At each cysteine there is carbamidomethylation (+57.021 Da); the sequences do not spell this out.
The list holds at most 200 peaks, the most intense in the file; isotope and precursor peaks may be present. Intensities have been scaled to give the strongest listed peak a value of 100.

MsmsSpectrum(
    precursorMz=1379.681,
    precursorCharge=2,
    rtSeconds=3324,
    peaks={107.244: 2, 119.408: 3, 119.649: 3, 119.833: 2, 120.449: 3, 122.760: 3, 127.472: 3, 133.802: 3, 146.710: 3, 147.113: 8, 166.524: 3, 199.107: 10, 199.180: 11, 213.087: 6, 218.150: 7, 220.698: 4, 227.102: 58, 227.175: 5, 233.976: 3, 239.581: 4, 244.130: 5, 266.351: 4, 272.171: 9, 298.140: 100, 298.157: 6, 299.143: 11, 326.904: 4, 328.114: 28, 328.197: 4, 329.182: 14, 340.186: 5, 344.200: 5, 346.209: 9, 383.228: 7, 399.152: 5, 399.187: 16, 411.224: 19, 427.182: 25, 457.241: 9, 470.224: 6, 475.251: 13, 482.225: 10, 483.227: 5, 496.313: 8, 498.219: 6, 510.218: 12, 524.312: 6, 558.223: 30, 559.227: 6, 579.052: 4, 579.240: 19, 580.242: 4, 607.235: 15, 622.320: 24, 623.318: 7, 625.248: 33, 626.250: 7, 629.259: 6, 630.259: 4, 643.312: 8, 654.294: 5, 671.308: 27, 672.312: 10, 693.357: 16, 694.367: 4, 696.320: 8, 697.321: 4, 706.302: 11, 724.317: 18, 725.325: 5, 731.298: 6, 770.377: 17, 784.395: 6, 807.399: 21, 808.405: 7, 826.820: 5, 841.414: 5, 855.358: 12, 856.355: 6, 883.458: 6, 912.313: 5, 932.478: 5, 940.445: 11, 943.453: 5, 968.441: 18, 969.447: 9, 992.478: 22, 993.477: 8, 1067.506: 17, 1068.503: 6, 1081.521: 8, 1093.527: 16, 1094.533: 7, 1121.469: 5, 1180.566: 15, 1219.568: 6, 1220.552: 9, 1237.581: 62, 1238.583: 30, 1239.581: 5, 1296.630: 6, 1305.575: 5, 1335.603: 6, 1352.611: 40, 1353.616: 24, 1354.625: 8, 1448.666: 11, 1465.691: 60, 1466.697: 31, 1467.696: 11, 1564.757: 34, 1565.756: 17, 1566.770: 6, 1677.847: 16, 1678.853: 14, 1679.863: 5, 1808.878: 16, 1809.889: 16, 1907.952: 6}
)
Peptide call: ILPEAPDDVMLVLDGSTGQNAFEQAK, very high
Modified residues: none
Molecular formula: C120H192N30O42S
Monoisotopic mass: 2757.3531 Da
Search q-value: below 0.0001
Fragment assignments:
y1: 147.113
y2: 218.150
y3: 346.209
y4: 475.251
y5: 622.320
y6: 693.357
y7: 807.399
y9: 992.478
y10: 1093.527
y11: 1180.566
y12: 1237.581
y13: 1352.611
y14: 1465.691
y15: 1564.757
y16: 1677.847
y17: 1808.878
y18: 1907.952
b2: 227.175
b5: 524.312
b10: 1081.521
y3-H2O: 328.197
y3-NH3: 329.182
y4-H2O: 457.241
y12-H2O: 1219.568
y12-NH3: 1220.552
y14-NH3: 1448.666
b9-H2O: 932.478
a2: 199.180
a5: 496.313
internal-PE-CO: 199.107
internal-PD: 213.087
internal-PE: 227.102
internal-PEA: 298.140
internal-PDD: 328.114
internal-LPE: 340.186
internal-VML: 344.200
internal-APDD: 399.152
internal-LPEA: 411.224
internal-PDDV: 427.182
internal-PEAPD: 510.218
internal-PDDVM: 558.223
internal-PEAPDD: 625.248
internal-PDDVML: 671.308
internal-PEA iso1: 299.143
internal-PDDVM iso1: 559.227
y5 iso1: 623.318
internal-PEAPDD iso1: 626.250
internal-PDDVML iso1: 672.312
y6 iso1: 694.367
y7 iso1: 808.405
y9 iso1: 993.477
y10 iso1: 1094.533
y12 iso1: 1238.583
y12 iso2: 1239.581
y13 iso1: 1353.616
y13 iso2: 1354.625
y14 iso1: 1466.697
y14 iso2: 1467.696
y15 iso1: 1565.756
y15 iso2: 1566.770
y16 iso1: 1678.853
y16 iso2: 1679.863
y17 iso1: 1809.889

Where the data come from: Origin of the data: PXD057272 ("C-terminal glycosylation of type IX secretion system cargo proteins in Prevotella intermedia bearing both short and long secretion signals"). Origin (species): Prevotella intermedia ATCC 25611 = DSM 20706. Experimental condition: strain: ATCC 25611; medium: brain-heart infusion and tryptic soy broth with hemin, vitamin K and cysteine; time: 24 h growth. Proteins were proteolysed with trypsin. Instrument: Orbitrap Fusion Lumos.